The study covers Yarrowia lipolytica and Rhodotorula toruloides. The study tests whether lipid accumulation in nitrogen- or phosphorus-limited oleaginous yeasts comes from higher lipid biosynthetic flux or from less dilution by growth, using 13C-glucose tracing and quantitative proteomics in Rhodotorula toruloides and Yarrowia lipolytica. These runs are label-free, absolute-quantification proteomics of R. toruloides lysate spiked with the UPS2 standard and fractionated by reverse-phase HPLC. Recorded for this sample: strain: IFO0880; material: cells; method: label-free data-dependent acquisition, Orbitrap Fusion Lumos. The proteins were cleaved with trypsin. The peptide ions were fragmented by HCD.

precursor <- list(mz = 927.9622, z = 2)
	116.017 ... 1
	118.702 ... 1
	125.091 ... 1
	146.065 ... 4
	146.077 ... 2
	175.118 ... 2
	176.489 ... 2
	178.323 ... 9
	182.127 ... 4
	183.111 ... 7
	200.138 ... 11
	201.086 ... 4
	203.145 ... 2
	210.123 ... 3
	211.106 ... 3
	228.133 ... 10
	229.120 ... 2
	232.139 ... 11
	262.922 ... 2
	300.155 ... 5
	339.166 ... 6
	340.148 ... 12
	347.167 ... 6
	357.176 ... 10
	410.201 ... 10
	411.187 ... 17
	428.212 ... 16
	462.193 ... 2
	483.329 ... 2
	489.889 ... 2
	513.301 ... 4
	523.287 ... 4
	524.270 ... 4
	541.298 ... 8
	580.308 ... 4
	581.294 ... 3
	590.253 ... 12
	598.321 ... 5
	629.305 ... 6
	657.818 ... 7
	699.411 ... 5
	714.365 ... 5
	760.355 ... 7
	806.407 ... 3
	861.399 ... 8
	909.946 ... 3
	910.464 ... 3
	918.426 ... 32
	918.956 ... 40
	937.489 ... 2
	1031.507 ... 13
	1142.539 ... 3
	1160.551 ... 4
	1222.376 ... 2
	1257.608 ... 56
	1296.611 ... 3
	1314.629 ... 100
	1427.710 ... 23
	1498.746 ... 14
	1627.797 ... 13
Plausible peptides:
* QVEALGPELGTGLGADDGR 99%
Elemental formula: C77H127N23O30 | Calculated mass: 1853.9119 Da | Error: -1.1 ppm | Share of listed intensity explained: 91% | Backbone bonds with an ion: 15 of 18 | Observed mass: 1853.910 Da
Labelled peaks:
y1 +R	175.118
y2 +G	232.139
y3 +D	347.167
y4 +D	462.193
y6 +GA	590.253
y8 +GL	760.355
y9 +T	861.399
y10 +G	918.426
y11 +L	1031.507
y12 +E	1160.551
y13 +P	1257.608
y13++	629.305
y14 +G	1314.629
y14++	657.818
y15 +L	1427.710
y15++	714.365
y16 +A	1498.746
y17 +E	1627.797
b2 +QV	228.133
b3 +E	357.176
b4 +A	428.212
b5 +L	541.298
b6 +G	598.321
b9 +PEL	937.489
y12-H2O	1142.539
y14-H2O	1296.611
b2-H2O	210.123
b2-NH3	211.106
b3-H2O	339.166
b3-NH3	340.148
b4-H2O	410.201
b4-NH3	411.187
b5-H2O	523.287
b5-NH3	524.270
b6-H2O	580.308
b6-NH3	581.294
b8-H2O	806.407
a2	200.138
a5	513.301
parent-H2O++	918.956
int(EA)	201.086
int(VE)	229.120
int(VEA)	300.155